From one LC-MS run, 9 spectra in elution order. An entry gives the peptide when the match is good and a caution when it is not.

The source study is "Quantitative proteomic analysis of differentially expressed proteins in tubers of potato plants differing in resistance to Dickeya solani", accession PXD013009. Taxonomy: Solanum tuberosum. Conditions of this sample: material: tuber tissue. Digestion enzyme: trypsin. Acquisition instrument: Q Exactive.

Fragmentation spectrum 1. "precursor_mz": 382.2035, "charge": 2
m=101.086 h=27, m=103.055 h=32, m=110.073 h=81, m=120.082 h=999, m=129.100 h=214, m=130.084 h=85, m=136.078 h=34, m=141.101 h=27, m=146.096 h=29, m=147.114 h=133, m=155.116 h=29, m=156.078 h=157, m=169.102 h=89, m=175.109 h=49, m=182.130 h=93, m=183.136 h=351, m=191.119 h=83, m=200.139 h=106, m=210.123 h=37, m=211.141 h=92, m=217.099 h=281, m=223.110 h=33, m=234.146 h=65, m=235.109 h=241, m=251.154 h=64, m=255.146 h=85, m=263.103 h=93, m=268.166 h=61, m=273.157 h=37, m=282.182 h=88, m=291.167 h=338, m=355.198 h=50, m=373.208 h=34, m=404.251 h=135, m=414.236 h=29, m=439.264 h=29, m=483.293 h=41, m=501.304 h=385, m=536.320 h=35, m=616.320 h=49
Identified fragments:
immonium F 120.08
y(5) 501.30
y(3) 291.17
a(2) 235.11
y(4) 404.25
y(1) 147.11
b(2) 263.10
y(1)-17 130.08
y(2) 234.15
y(5)^2+ 251.15
internal PIG 268.17
internal PIGS 355.20
y(5)-18 483.29
y(3)-18 273.16
Likeliest peptide: FDPIGSK (99%)
Modifications: none | Calculated mass: 762.3912 Da | Explained intensity: 55% | Measured neutral mass: 762.392 Da

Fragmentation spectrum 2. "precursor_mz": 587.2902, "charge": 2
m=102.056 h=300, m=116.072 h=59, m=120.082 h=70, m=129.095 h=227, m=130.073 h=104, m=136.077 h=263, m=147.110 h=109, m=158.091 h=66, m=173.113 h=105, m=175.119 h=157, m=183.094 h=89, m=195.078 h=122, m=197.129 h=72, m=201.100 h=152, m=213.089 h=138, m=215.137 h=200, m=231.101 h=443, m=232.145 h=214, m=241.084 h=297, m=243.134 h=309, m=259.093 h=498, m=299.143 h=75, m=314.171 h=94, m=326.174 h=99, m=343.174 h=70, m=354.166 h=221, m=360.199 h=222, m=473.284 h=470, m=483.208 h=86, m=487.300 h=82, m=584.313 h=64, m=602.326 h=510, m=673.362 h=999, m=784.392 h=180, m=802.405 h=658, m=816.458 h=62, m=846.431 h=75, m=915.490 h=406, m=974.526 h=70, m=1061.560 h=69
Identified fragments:
y(6) 673.36
y(7) 802.41
y(5) 602.33
b(2) 259.09
y(4) 473.28
y(8) 915.49
internal EL 243.13
a(1) 102.06
b(2)-18 241.08
y(3) 360.20
b(3)-18 354.17
internal EL-28 215.14
y(7)-18 784.39
y(1) 175.12
internal LEA 314.17
b(4)-18 483.21
y(3)-17 343.17
y(1)-17 158.09
y(5)-18 584.31
Likeliest peptide: EELEAELQGR (99%)
Modifications: none | Calculated mass: 1172.5673 Da | Explained intensity: 68% | Measured neutral mass: 1172.566 Da

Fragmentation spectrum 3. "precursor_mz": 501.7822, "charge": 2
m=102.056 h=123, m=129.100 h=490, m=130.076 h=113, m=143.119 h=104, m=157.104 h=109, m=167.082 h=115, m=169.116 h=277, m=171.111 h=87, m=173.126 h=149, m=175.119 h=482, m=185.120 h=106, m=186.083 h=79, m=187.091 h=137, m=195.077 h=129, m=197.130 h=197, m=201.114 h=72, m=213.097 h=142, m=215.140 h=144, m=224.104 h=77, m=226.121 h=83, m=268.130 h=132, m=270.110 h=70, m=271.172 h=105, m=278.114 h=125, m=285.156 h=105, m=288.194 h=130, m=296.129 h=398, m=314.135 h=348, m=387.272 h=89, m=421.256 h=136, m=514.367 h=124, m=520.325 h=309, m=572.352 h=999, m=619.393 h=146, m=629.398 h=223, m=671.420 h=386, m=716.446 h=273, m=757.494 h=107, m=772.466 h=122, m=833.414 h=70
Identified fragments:
y(5) 572.35
y(1) 175.12
y(6) 671.42
b(3)-18 314.14
a(1) 102.06
y(7) 772.47
internal VGQ 285.16
y(3) 387.27
Likeliest peptide: [Acetyl]-STTVGQVIR (99%)
Modifications: acetylation on the N-terminus | Calculated mass: 1001.5506 Da | Explained intensity: 35% | Measured neutral mass: 1001.550 Da

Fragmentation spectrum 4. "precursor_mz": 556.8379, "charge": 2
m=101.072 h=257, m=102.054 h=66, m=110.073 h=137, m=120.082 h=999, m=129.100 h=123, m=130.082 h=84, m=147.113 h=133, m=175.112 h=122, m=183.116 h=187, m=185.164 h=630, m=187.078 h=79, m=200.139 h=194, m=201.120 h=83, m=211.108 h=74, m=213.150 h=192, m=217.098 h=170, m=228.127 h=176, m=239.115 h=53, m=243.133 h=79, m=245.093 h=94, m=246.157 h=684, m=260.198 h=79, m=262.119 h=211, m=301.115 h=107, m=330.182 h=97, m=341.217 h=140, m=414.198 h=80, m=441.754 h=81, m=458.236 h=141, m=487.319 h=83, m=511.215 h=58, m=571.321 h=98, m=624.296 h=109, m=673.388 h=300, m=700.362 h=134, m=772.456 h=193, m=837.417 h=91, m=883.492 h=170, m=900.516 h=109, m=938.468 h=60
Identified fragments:
a(2) 185.16
immonium Q 101.07
y(7) 772.46
y(8)-17 883.49
b(3) 341.22
y(1) 147.11
y(8) 900.52
y(8)-18^2+ 441.75
y(2) 260.20
Likeliest peptide: IVQNGDILLK (90%)
Modifications: none | Calculated mass: 1111.6601 Da | Explained intensity: 26% | Measured neutral mass: 1111.661 Da
Probably mixed in: FNIEVETHEIPDAR [z=3] - y(2) 246.16, b(2) 262.12, y(4) 458.24, y(5) 571.32, y(6) 700.36, y(7) 837.42, y(8) 938.47

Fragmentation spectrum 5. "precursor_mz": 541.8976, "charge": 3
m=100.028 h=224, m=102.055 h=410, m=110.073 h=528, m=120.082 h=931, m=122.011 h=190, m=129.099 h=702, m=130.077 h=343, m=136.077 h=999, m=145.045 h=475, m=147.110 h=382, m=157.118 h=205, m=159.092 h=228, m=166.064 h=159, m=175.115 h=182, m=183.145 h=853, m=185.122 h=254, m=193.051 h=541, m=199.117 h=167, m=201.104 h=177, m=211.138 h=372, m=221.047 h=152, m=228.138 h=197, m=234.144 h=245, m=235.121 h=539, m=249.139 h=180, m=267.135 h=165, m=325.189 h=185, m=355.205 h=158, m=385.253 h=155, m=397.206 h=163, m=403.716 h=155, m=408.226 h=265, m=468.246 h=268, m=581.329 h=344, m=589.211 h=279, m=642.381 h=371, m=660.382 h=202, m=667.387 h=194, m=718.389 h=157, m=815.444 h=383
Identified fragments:
immonium Y 136.08
immonium H 110.07
y(7) 815.44
y(5) 581.33
internal PLNC[Methylthio]D 589.21
y(4) 468.25
y(7)^2+ 408.23
y(2) 234.14
internal PLN 325.19
y(3) 397.21
y(6) 718.39
Likeliest peptide: AC[Methylthio]PLNC[Methylthio]DPHIAYSK (90%)
Modifications: methylthio (MMTS) blocking on C2 and methylthio (MMTS) blocking on C6 | Calculated mass: 1622.6714 Da | Explained intensity: 29% | Measured neutral mass: 1622.671 Da

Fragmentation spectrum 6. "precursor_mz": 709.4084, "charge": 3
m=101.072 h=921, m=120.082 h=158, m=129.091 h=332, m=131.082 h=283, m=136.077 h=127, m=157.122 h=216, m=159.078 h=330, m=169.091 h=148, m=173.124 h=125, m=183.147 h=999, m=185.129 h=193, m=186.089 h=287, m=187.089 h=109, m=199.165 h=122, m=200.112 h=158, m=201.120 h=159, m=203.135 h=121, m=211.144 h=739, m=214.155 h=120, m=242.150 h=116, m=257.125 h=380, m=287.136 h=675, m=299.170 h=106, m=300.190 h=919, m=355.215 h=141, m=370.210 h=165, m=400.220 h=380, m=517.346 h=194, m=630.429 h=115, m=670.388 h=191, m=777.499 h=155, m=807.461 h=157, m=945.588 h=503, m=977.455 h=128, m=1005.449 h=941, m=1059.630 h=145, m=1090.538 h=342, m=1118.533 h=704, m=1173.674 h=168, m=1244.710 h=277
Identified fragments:
immonium Q 101.07
b(3) 287.14
y(8) 945.59
internal GQA 257.13
b(4) 400.22
b(2) 159.08
a(2) 131.08
y(11) 1244.71
y(4) 517.35
y(10) 1173.67
internal IGQA 370.21
immonium F 120.08
y(15)^2+ 807.46
y(6) 777.50
y(9) 1059.63
y(5) 630.43
internal IGQ 299.17
Likeliest peptide: SAQLIGQAIANNPAFITLRK (99%)
Modifications: none | Calculated mass: 2125.2008 Da | Explained intensity: 41% | Measured neutral mass: 2125.203 Da

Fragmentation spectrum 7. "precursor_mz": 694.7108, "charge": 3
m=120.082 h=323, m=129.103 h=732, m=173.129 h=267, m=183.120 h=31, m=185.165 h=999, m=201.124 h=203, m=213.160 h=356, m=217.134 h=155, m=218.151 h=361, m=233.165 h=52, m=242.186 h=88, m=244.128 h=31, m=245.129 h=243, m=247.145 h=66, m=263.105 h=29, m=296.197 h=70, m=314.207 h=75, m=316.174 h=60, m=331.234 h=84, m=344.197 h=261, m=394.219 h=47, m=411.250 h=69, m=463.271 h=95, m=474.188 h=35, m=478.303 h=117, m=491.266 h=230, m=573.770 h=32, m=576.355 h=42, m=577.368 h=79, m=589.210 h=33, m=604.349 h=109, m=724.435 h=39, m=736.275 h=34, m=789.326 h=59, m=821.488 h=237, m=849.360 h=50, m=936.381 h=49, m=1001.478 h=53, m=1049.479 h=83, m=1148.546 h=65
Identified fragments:
a(2) 185.17
y(2) 218.15
b(2) 213.16
immonium F 120.08
internal PFV 344.20
internal PF 245.13
y(7) 821.49
internal PFVF 491.27
y(2)-17 201.12
internal PF-28 217.13
y(4) 478.30
internal PFVFI 604.35
internal IK 242.19
y(3) 331.23
y(5) 577.37
b(3) 314.21
b(3)-18 296.20
y(7)^2+ 411.25
internal FV 247.15
b(10) 1148.55
b(9) 1001.48
y(6) 724.44
internal DK 244.13
internal DF 263.11
Likeliest peptide: LVTVDDDKDFIPFVFIKA (50%) or LVTVDDDKDFLPFVFIKA (50%)
Measured neutral mass: 2081.111 Da

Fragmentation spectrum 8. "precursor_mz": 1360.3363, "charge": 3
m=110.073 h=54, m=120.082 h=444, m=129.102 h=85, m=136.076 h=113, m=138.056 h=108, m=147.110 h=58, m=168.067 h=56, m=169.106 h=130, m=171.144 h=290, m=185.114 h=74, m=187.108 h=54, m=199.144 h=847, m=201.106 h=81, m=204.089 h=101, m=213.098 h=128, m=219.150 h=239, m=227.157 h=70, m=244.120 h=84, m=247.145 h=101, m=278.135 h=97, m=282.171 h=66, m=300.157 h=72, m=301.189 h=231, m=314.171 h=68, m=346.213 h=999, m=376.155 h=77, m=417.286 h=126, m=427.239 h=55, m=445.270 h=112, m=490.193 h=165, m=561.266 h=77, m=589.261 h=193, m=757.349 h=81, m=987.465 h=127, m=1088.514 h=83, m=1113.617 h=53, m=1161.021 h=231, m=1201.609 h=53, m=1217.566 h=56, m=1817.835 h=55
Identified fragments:
b(3) 346.21
b(2) 199.14
immonium F 120.08
internal VF-28 219.15
y(23)^2+ 1161.02
internal PDYNV 589.26
internal PDYN 490.19
immonium Y 136.08
internal VF 247.15
y(1)-18 129.10
internal VAE 300.16
internal AEL 314.17
y(1) 147.11
y(24)^2+ 1217.57
immonium H 110.07
internal VS 187.11
Likeliest peptide: VVFVPDYNVSVAELLIPASDLSEHISTAGMEASGTSNMK (60%)
Measured neutral mass: 4077.987 Da

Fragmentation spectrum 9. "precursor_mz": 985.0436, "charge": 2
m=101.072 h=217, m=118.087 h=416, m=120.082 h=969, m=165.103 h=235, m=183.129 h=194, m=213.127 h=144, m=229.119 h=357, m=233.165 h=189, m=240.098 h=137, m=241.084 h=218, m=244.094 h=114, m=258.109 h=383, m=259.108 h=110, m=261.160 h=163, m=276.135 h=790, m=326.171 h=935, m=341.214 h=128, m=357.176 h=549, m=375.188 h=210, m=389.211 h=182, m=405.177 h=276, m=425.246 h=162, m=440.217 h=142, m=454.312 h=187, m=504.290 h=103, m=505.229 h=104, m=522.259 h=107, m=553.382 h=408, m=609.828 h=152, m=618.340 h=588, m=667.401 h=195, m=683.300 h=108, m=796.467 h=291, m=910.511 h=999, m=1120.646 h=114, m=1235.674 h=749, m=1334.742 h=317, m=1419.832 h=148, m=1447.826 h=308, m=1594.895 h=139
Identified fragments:
b(8) 910.51
immonium F 120.08
internal PLD 326.17
internal FQ 276.14
b(11) 1235.67
b(11)^2+ 618.34
y(3)-18 357.18
y(1) 118.09
b(5) 553.38
internal QE 258.11
y(2)-18 229.12
b(12) 1334.74
b(13) 1447.83
b(7) 796.47
internal FQE 405.18
immonium Q 101.07
y(3) 375.19
internal LF-28 233.17
b(4) 454.31
internal LF 261.16
b(11)-17^2+ 609.83
a(13) 1419.83
internal NPLD 440.22
b(14) 1594.90
internal QE-18 240.10
internal NE 244.09
b(10) 1120.65
y(4) 522.26
y(4)-17 505.23
b(9)^2+ 504.29
Likeliest peptide: RLALVNENPLDVLFQEV (99%)
Modifications: none | Calculated mass: 1968.0680 Da | Explained intensity: 86% | Measured neutral mass: 1968.073 Da